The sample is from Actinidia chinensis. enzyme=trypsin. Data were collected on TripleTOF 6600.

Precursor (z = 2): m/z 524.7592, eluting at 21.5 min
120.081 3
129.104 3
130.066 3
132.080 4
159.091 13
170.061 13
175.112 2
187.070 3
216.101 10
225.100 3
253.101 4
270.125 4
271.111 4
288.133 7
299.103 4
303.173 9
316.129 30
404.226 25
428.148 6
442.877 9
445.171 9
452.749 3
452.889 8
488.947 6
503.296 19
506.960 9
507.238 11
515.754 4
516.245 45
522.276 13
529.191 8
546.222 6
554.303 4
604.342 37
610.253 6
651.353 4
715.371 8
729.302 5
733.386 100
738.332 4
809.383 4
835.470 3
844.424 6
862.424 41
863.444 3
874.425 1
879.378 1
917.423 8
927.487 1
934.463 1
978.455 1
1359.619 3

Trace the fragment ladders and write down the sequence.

The neutral mass calculated from the precursor m/z 524.7592 and charge 2+ is 1047.504 Da.

Beginning at water plus a proton (19.018), read the y ions from the C-terminus:
y ion 303.173: +284.155 = a gap (could be Q + R, in either order)
y ion 404.226: +101.053 = T
y ion 503.296: +99.070 = V
y ion 604.342: +101.046 = T
y ion 733.386: +129.044 = E
y ion 862.424: +129.038 = E
MH+ minus the last y ion: 186.09 = W

Take a proton (1.007) as the start and read the b series from the N-terminus:
b2 316.129: +315.122 = a gap (could be E + W, in either order)
b3 445.171: +129.042 = E
b4 546.222: +101.051 = T

So far the sequence reads WEETVT[gap 284.155], with masses in place of the unread parts.

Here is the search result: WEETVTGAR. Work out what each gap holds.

- GAR: calculated 284.160, observed 284.155
Peptide mass: 1047.499 Da (calculated).

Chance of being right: 99%
Peak annotations: 159.091: imm(W); 288.133: a2; 303.173: y3; 316.129: b2; 404.226: y4; 445.171: b3; 503.296: y5; 515.754: precursor-18^2; 516.245: precursor-17^2; 546.222: b4; 604.342: y6; 715.371: y7-18; 733.386: y7; 844.424: y8-18; 862.424: y8